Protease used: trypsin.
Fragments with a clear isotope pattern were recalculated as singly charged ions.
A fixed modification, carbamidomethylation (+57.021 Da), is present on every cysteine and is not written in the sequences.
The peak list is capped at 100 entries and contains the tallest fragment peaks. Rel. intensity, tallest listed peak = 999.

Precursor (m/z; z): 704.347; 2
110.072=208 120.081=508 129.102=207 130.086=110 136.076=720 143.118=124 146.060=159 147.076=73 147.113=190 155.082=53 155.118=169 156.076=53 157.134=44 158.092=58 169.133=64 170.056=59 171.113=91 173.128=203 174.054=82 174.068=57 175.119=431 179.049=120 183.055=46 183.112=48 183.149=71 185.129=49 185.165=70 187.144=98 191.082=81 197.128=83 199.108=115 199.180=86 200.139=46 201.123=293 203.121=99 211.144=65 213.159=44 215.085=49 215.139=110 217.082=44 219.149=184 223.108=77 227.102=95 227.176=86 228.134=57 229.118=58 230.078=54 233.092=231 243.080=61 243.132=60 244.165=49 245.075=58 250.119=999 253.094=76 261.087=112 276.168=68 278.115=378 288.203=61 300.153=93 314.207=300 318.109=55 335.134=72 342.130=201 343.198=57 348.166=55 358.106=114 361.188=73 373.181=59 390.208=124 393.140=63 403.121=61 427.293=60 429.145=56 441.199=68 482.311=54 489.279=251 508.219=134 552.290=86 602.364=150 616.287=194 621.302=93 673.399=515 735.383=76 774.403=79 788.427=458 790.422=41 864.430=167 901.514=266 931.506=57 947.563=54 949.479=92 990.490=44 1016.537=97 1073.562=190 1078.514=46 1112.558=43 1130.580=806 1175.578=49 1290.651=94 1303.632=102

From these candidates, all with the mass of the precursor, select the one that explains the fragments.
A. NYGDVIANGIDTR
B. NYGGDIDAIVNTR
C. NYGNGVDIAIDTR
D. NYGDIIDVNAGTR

B. b and y ions that find a matching peak: 6 for A, 13 for B, 6 for C and 6 for D.

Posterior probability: 99%
Annotated peaks: 250.119 (a_2), 1130.580 (y_11), 136.076 (imm. Y), 673.399 (y_6), 788.427 (y_7), 175.119 (y_1), 278.115 (b_2), 201.123 (internal DI-CO), 901.514 (y_8), 489.279 (y_4), 1073.562 (y_10), 602.364 (y_5), 390.208 (y_3), 261.087 (b_2-NH3), 1016.537 (y_9), 335.134 (b_3), 185.165 (internal IV-CO), 276.168 (y_2), 393.140 (internal YGGD), 373.181 (y_3-NH3), 229.118 (internal DI), 158.092 (y_1-NH3), 318.109 (b_3-NH3), 230.078 (internal GGD), 185.129 (internal AI), 213.159 (internal IV), 157.134 (internal AI-CO)